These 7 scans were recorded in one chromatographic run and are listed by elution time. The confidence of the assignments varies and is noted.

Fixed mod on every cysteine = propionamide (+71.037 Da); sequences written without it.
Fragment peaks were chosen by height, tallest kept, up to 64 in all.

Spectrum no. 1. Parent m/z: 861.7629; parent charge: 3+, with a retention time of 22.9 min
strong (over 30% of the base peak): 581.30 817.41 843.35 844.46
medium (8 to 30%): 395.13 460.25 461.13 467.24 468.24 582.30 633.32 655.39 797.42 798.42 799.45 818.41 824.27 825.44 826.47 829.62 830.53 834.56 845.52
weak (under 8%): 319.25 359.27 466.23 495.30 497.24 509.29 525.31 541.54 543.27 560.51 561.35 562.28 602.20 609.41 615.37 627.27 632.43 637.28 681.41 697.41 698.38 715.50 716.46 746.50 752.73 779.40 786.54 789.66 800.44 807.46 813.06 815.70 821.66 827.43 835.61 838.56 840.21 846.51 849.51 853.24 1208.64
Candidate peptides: unidentified
Precursor neutral mass: 2582.267 Da

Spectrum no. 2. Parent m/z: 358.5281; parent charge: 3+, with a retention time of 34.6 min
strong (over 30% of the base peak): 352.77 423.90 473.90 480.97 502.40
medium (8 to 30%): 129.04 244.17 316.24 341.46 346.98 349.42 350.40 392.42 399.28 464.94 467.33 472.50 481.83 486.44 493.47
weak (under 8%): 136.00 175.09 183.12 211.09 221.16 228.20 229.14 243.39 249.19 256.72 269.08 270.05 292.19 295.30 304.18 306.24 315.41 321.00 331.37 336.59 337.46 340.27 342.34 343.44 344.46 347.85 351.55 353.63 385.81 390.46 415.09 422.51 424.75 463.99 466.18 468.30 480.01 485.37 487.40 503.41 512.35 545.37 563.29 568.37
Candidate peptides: {"INKEREER": "80%"}
Precursor neutral mass: 1072.562 Da
Fragment ions:
y1+	175.09
y2+	304.18
y6++	423.90
y7++	480.97
b2+	228.20
b4+	485.37
b4-H2O+	467.33
p-H2O+++	352.77
b4-H2O+ 13C	468.30

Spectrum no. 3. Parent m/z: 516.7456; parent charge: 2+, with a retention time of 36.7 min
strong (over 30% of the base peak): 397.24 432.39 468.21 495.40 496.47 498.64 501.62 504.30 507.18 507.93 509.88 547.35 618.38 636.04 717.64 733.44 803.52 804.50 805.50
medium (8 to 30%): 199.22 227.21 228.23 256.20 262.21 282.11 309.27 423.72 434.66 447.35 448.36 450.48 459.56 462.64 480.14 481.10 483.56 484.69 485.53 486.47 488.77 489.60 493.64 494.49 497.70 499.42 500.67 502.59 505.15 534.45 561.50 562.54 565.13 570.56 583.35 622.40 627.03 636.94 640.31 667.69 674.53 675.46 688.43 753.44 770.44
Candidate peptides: {"EGLDADGLDK": "95%"}
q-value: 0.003
Precursor neutral mass: 1031.477 Da
Fragment ions:
y2+	262.21
y4+	432.39
y5+	547.35
y6+	618.38
y7+	733.44
b3-H2O+	282.11
b4-H2O+	397.24
b6-H2O+	583.35
b7-H2O+	640.31
b8-H2O+	753.44
p-H2O++	507.93

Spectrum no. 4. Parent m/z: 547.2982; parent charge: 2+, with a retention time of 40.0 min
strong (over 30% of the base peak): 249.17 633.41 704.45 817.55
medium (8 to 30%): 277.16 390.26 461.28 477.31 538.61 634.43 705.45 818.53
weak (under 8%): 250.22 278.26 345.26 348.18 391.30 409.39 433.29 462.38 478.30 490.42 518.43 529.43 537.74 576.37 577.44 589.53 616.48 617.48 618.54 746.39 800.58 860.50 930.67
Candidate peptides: {"EM[Oxidation]LKDSVKK": "55%"}
Precursor neutral mass: 1092.582 Da
Fragment ions:
y4+	461.28
y5+	576.37
y6+	704.45
y7+	817.55
y7++	409.39
b2+	277.16
b3+	390.26
b4+	518.43
b5+	633.41
a2+	249.17
p-H2O++	538.61
b3+ 13C	391.30
y4+ 13C	462.38
y5+ 13C	577.44
b5+ 13C	634.43
y6+ 13C	705.45
y7+ 13C	818.53

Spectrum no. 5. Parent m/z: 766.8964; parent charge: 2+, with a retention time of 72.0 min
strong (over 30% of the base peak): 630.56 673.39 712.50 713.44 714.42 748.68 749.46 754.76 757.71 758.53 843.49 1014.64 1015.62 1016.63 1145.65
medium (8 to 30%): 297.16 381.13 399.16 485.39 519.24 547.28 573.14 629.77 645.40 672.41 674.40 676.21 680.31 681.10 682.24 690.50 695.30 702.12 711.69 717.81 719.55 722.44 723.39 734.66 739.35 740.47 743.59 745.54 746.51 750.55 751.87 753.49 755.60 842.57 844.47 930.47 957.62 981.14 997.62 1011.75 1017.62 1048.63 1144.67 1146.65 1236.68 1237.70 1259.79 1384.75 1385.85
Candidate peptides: unknown
Precursor neutral mass: 1531.778 Da

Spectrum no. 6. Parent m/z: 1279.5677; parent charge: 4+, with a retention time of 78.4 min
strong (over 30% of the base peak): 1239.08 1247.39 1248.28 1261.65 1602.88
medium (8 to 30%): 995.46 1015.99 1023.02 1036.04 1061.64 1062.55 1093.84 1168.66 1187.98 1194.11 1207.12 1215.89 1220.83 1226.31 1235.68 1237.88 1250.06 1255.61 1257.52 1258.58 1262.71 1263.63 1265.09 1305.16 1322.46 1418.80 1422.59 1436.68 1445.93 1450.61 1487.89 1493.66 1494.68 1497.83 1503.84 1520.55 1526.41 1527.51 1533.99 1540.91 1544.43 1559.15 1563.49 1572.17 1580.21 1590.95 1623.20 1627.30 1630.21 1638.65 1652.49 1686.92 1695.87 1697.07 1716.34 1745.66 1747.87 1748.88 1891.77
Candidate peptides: unassigned
Precursor neutral mass: 5114.242 Da

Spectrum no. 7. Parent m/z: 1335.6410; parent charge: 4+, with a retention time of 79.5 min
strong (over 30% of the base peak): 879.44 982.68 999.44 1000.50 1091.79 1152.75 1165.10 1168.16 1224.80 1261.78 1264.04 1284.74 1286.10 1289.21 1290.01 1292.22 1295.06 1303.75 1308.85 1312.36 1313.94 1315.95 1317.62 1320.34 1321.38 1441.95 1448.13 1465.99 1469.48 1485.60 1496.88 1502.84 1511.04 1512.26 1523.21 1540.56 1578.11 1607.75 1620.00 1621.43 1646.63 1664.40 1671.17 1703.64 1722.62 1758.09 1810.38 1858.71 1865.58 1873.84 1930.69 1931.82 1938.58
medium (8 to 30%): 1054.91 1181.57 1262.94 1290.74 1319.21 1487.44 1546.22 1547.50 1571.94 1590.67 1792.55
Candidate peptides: no peptide assigned
Precursor neutral mass: 5338.535 Da

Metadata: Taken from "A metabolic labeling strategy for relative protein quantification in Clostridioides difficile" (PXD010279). Sample species: Clostridioides difficile 630. The study establishes 15N metabolic labeling for relative protein quantification in Clostridioides difficile 630Δerm. Cytosolic proteomes of cells grown in complex medium (BHI) and two minimal media (CDMM, CDCM), harvested in late exponential and early stationary phase in biological triplicates, were spiked with a 15N-labelled heavy standard and compared with label-free quantification (NSAF, LFQ). Recorded for this sample: strain: 630Δerm; material: cells; extract: cytosolic protein fraction; medium: brain heart infusion (BHI) complex medium; time: late exponential phase; internal standard: 15N-labelled cells grown on 15N-CDCM. Cleaved with trypsin. Spectra were recorded on LTQ Orbitrap Velos using CID fragmentation. Fragment tolerance: 0.5 m/z.